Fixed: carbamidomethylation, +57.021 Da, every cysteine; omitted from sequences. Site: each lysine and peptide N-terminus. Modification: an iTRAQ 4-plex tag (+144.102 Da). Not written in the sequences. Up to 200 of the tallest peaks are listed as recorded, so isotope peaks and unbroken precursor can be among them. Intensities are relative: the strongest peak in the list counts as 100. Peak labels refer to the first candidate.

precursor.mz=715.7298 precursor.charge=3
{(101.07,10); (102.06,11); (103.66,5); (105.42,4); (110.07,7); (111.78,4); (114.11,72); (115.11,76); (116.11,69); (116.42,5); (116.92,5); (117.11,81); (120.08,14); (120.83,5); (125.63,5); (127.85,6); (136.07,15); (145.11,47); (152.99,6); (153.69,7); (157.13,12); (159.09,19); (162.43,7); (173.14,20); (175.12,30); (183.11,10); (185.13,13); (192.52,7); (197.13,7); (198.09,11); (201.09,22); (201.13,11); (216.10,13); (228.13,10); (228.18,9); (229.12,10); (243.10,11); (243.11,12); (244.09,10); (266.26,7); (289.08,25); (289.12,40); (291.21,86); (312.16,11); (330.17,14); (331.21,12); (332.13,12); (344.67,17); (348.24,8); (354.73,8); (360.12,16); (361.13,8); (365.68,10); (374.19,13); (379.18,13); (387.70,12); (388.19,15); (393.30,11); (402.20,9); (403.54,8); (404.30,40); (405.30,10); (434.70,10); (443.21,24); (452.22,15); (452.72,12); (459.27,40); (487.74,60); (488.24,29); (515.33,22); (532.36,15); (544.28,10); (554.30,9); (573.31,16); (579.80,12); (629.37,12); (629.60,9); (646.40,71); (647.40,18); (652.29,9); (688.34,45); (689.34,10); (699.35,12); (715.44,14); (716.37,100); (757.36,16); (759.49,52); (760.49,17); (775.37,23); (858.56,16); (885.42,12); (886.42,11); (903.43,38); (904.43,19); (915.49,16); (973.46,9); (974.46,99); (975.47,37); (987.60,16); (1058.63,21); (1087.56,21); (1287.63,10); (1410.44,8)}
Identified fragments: y1 = 291.21, y2 = 404.30, y3 = 532.36, y4 = 646.40, y5 = 759.49, y6 = 858.56, y7 = 987.60, y8 = 1058.63, b2 = 331.21, b3 = 459.27, b4 = 573.31, b5 = 688.34, b6 = 775.37, b7 = 903.43, b8 = 974.46, b9 = 1087.56, b11 = 1287.63, y3-NH3 = 515.33, y4-NH3 = 629.37, b6-H2O = 757.36, b7-H2O = 885.42, internal-AL-CO = 157.13, internal-AL = 185.13, internal-SQ-H2O = 198.09, internal-AE = 201.09, internal-SQ = 216.10, internal-VQ = 228.13, internal-EV = 229.12, internal-QN = 243.11, immonium Q = 101.07, immonium E = 102.06, intact tag = 145.11, reporter ion = 114.11, reporter ion = 115.11, reporter ion = 116.11, reporter ion = 117.11, y2 iso1 = 405.30, y4 iso1 = 647.40, b5 iso1 = 689.34, y5 iso1 = 760.49, b7-H2O iso1 = 886.42, b7 iso1 = 904.43, b8 iso1 = 975.47
Likeliest peptide: SVQNDSQALAEVLNQLK - 0.99
Calculated monoisotopic mass: 2144.1681 Da
Precursor error: -0.2 ppm
Source protein: Desmoplakin (Dsp, E9Q557)
Location: 723-739
Observed mass: 2144.168 Da
Order not fixed by the main ion series: S1-V2

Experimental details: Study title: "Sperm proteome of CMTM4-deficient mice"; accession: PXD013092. Taxonomy: Mus musculus. Sample conditions: material: sperm; itraq mix: Cmtm4 knockout and wild type. The digesting enzyme was trypsin. Analysis was carried out on Q Exactive.